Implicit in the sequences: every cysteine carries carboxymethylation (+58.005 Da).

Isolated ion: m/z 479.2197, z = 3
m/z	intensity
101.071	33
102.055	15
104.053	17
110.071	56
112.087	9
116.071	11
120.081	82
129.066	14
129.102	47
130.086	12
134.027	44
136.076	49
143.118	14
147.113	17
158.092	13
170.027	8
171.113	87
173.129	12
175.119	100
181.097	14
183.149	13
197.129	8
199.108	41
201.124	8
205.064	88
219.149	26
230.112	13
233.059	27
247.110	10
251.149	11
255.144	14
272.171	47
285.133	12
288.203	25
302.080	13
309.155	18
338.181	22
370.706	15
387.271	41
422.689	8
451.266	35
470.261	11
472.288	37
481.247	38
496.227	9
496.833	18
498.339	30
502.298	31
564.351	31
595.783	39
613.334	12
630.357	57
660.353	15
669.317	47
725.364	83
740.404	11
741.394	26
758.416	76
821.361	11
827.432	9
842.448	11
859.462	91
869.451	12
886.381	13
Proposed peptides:
- HFQTTCGMSLPR, probability 0.99
Mods: only the fixed ones; Formula: C60H94N18O19S2; Monoisotopic mass: 1434.6384 Da; Error: -0.8 ppm; Matched intensity: 24%; Backbone bonds with an ion: 6 of 11; Source protein: Rho GTPase-activating protein 21 (ARHGAP21, U3C5Q6); Location: 598-609; Precursor neutral mass: 1434.637 Da
Marked peaks: 101.071 [immonium Q], 104.053 [immonium M], 110.071 [immonium H], 112.087 [immonium R-NH3], 120.081 [immonium F], 158.092 [y1-NH3], 175.119 [y1], 255.144 [y2-NH3], 272.171 [y2], 285.133 [b2], 472.288 [y4], 496.227 [b4-H2O], 660.353 [y6], 821.361 [y7]

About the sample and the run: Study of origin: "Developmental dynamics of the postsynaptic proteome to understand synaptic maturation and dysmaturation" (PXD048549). Species in the dataset: Callithrix jacchus and Mus musculus. The sample: health: normal; time: adult; extract: postsynaptic density fraction. The digest was prepared with trypsin. Acquisition: HCD on Q Exactive HF-X.